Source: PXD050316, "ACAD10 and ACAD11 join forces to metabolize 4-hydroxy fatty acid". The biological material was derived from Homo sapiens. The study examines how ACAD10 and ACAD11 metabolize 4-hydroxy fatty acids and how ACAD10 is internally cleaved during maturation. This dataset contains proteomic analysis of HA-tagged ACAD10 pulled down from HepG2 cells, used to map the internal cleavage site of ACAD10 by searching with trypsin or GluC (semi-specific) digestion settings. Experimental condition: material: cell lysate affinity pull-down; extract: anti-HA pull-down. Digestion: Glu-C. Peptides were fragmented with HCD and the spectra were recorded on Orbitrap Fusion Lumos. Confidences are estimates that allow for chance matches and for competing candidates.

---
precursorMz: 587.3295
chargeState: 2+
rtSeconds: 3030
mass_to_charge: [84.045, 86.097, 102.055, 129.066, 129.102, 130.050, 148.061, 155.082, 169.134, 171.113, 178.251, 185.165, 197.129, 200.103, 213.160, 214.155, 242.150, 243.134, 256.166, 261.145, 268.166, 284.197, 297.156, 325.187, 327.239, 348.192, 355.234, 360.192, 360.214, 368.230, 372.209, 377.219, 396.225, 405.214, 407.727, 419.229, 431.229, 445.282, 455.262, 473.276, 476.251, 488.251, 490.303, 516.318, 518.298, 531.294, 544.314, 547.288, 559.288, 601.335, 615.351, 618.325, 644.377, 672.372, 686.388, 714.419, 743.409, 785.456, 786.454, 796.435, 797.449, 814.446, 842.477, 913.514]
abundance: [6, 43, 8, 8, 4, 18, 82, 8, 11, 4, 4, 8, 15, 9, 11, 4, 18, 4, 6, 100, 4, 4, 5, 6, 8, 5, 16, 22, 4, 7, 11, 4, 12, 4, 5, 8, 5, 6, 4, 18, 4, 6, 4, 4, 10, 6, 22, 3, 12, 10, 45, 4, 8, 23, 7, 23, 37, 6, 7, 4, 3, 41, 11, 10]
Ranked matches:
- AGAPVYLAAVLE 99%
Error: +0.3 ppm | Bond coverage: 10 of 11 | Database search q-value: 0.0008 | Neutral mass: 1172.644 Da | Cleavage: one end was not made by the enzyme
Peaks accounted for:
- 84.045: imm E-H2O
- 86.097: imm L/I
- 102.055: imm E
- 129.066: b2
- 130.050: y1-H2O
- 148.061: y1
- 169.134: int PV-CO
- 171.113: int AV
- 185.165: int VL-CO
- 197.129: int PV
- 200.103: b3
- 213.160: int VL
- 242.150: int AAV
- 243.134: y2-H2O
- 256.166: int LAA
- 261.145: y2
- 268.166: int APV
- 284.197: int AVL
- 297.156: b4
- 325.187: int GAPV
- 348.192: int YLA
- 355.234: int LAAV
- 360.192: int PVY
- 360.214: y3
- 368.230: a5
- 396.225: b5
- 419.229: int YLAA
- 431.229: int APVY
- 473.276: int PVYL
- 531.294: a6
- 544.314: int PVYLA
- 559.288: b6
- 615.351: int PVYLAA
- 644.377: a7
- 672.372: b7
- 743.409: b8
- 786.454: a9
- 796.435: b9-H2O
- 814.446: b9
- 913.514: b10